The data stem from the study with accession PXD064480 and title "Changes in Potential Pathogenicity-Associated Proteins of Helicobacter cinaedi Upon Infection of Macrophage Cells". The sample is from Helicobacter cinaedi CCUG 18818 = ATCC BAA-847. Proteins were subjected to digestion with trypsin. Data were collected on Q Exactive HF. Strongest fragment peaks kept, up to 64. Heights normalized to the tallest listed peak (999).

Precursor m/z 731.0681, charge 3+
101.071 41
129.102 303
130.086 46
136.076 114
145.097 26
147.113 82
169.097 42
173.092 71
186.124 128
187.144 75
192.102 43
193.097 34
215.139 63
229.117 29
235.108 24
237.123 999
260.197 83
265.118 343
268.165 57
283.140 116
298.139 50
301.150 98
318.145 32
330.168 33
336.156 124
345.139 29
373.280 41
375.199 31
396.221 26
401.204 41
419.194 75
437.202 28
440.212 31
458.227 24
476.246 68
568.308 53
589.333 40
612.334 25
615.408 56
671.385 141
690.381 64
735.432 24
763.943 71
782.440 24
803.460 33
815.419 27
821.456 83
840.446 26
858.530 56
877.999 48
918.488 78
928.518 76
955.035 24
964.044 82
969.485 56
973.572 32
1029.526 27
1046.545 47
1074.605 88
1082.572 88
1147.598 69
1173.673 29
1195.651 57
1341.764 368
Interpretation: TYATIDGKPAVTDKDLEILK
Match confidence: high
Chemical formula: C98H163N23O33
Share of listed intensity explained: 77%
Bond coverage: 14 of 19
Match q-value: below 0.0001
Observed mass: 2190.182 Da
Stretches of unproven order: T1-Y2, P9-A10, T12-D13, K14-D15, L16-E17
Peak annotations:
237.12  a2
1341.76  y12
265.12  b2
129.10  y1-H2O
671.39  y12(2+)
186.12  internal GK
336.16  b3
136.08  Y immonium
301.15  internal DGK
1074.61  y9
821.46  y15(2+)
260.20  y2
964.04  y18(2+)
147.11  y1
928.52  y17(2+)
419.19  b4-H2O
187.14  y3(2+)
763.94  y14(2+)
173.09  internal AT
215.14  internal TI
268.17  internal PAV
858.53  y7
615.41  y5
878.00  y16(2+)
130.09  y1-NH3
169.10  internal PA
401.20  internal ATID
373.28  y3
330.17  internal TID
318.15  b3-H2O
1173.67  y10
229.12  internal ID
437.20  b4
145.10  internal AT-CO
612.33  internal PAVTDK
235.11  internal YA
955.04  y18-H2O(2+)
735.43  y13(2+)